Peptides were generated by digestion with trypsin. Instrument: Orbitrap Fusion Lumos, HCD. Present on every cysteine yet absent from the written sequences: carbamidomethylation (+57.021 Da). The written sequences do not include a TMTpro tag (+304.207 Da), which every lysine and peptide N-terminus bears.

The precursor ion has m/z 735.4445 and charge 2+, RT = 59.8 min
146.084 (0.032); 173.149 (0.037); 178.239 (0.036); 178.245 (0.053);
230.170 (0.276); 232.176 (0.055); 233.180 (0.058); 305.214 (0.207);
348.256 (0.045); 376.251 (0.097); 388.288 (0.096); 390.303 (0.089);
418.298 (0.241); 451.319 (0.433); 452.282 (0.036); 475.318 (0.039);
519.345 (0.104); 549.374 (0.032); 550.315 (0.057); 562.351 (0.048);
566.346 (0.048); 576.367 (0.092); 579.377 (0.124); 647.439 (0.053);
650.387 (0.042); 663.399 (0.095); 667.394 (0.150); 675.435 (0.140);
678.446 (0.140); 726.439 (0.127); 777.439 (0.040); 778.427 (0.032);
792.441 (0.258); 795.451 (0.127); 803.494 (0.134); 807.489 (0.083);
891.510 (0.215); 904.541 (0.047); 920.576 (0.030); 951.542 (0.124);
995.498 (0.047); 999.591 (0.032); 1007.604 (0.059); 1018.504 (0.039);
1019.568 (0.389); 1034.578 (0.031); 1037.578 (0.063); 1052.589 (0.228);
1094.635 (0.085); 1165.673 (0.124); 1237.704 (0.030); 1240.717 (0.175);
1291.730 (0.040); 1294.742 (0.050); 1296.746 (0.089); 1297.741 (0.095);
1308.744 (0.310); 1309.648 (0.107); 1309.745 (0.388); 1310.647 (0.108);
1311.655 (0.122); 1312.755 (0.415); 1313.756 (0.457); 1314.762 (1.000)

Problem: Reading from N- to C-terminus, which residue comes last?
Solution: Lysine, symbol K.

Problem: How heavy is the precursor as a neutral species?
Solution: 1468.874 Da, from (m/z − 1.00728) × 2.

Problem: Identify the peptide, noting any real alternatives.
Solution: ASSLEVQK
Certainty: 0.99
Other possibilities: none in contention

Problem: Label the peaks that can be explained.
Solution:
- y1, 451.319
- y2, 579.377
- y3, 678.446
- y4, 807.489
- y5, 920.576
- y6, 1007.604
- y7, 1094.635
- b1, 376.251
- b3, 550.315
- b4, 663.399
- b5, 792.441
- b6, 891.510
- b7, 1019.568
- y2-17, 562.351
- y5-17^2+, 452.282
- a1, 348.256
- precursor-18^2+, 726.439
- whole tag, 305.214

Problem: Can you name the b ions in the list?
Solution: b1, b3, b4, b5, b6 and b7.

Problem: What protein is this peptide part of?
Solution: Protein CIP2A (CIP2A, Q8TCG1), residues 850 to 857.

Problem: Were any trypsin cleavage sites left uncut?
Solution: It has none.

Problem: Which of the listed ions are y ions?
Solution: y1, y2, y3, y4, y5, y6 and y7.